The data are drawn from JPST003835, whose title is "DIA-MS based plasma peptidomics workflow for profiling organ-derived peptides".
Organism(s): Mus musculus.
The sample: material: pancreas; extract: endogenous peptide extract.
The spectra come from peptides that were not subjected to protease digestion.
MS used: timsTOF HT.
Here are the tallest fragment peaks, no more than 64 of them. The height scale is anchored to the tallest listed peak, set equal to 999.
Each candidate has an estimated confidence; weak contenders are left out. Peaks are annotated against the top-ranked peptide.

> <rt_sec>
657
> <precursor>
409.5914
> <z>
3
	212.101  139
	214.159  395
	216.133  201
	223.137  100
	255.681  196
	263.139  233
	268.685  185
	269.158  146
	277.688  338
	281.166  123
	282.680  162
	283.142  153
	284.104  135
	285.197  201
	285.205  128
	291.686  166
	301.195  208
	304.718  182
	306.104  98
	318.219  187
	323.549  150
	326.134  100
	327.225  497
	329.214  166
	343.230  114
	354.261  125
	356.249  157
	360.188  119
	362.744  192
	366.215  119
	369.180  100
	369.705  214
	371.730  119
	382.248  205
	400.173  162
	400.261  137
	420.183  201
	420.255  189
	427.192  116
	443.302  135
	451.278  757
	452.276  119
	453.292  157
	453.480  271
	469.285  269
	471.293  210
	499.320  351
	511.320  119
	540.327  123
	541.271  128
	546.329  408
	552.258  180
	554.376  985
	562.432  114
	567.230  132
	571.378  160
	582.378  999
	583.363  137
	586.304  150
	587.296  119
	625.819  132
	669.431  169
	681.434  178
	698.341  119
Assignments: y6 546.329; b2 +RK 285.205; b3 +P 382.248; b4 +S 469.285; b5 +L 582.378; b5^2 291.686; b6 +V 681.434; b8^2 +AS 420.255; b4-H2O 451.278; b5-H2O^2 282.680; a3 354.261; a5 554.376; int. SKL 329.214
Top hit: RKPSLVASKLAG
Reliability: 90%
Could also be: nothing close
Chemical formula: C54H99N17O15
Precursor mass error: +1.4 ppm
Cleavages seen: 6 of 11
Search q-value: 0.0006
Protein: cAMP-regulated phosphoprotein 19 (Arpp19, P56212)
Species: Mus musculus
Precursor neutral mass: 1225.752 Da
Order not fixed by the main ion series: R1-K2, A7-S8, K9-G12